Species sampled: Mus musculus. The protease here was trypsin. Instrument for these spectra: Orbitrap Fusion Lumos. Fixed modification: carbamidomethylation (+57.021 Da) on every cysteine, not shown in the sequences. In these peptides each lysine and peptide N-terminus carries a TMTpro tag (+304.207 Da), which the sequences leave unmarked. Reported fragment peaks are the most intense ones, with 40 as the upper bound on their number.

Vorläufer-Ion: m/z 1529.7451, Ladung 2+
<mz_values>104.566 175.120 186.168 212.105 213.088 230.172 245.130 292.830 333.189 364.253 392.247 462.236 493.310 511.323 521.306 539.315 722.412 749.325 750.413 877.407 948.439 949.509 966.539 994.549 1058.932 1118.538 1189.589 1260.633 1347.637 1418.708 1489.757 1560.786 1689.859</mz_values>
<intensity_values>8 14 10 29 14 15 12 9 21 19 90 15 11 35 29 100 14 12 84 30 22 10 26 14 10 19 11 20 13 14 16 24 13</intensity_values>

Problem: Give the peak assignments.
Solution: y1+ +R at 175.120, y3+ +TG at 333.189, y4+ +E at 462.236, y9+ at 877.407, y10+ +A at 948.439, y12+ +GL at 1118.538, y13+ +A at 1189.589, y14+ +A at 1260.633, y15+ +S at 1347.637, y16+ +A at 1418.708, y17+ +A at 1489.757, y18+ +A at 1560.786, b1+ +S at 392.247, b2+ +F at 539.315, b4+ +PN at 750.413, b6+ +PF at 994.549, b2-H2O+ at 521.306, a1+ at 364.253, a2+ at 511.323, a6+ at 966.539, int. PN at 212.105, int. PD at 213.088, int. FP at 245.130

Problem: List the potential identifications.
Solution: SFPNPFPDYEAAASAAGLAAGSAEETGR
Confidence in the match: 0.99

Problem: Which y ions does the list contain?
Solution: y1, y3, y4, y9, y10, y12, y13, y14, y15, y16, y17 and y18.